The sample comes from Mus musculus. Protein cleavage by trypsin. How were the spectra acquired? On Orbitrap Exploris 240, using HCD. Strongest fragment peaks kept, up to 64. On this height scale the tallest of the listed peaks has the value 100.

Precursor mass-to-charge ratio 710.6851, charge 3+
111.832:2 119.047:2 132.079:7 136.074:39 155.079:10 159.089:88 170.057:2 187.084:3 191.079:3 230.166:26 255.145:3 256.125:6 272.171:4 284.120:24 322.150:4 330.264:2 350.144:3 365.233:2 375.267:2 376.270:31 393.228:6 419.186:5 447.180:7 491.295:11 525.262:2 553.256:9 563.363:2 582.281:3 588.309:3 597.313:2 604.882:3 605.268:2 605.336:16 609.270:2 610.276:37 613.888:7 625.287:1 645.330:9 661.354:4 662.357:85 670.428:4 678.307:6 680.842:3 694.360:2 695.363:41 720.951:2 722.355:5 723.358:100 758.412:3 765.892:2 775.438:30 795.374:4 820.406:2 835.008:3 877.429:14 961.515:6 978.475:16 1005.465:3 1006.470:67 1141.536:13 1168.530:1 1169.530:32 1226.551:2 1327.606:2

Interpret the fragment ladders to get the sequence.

Neutral precursor mass: 2129.033 Da, from m/z 710.6851 at charge 3+.

y ladder, starting at 19.018 for water plus a proton, read from the C-terminus:
y1 376.270: +357.252 = K(+229.16)
y2 491.295: +115.025 = D
y3 605.336: +114.041 = N
y4 662.357: +57.021 = G
y5 775.438: +113.081 = L/I
y6 961.515: +186.077 = W
MH+ exceeds the last y ion by 1168.53, corresponding to residues not identified by this step

For the b series, read from the N-terminus and start from a proton (1.007):
b1 393.228: +392.221 = Y with the terminal +229.16
b2 553.256: +160.028 = C(+57.02)
b3 610.276: +57.020 = G
b4 723.358: +113.082 = L/I
b5 820.406: +97.048 = P
b6 877.429: +57.023 = G
b7 1006.470: +129.041 = E
b8 1169.530: +163.060 = Y

Matched peptide: (tmt)-YC(cam)GLPGEYWLGNDK(tmt). Calculated mass: 2129.066 Da. Telling L from I takes more than these masses.

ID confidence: firm, 99%
Fragment assignments: 136.074 [imm(Y)], 155.079 [internal PG], 159.089 [imm(W)], 230.166 [whole tag], 284.120 [internal PGE], 322.150 [internal YW-28], 350.144 [internal YW], 365.233 [a1], 376.270 [y1], 393.228 [b1], 447.180 [internal PGEY], 491.295 [y2], 525.262 [a2], 553.256 [b2], 582.281 [a3], 588.309 [y3-17], 605.336 [y3], 610.276 [b3], 645.330 [y4-17], 662.357 [y4], 695.363 [a4], 723.358 [b4], 758.412 [y5-17], 775.438 [y5], 820.406 [b5], 877.429 [b6], 961.515 [y6], 978.475 [a7], 1006.470 [b7], 1141.536 [a8], 1169.530 [b8]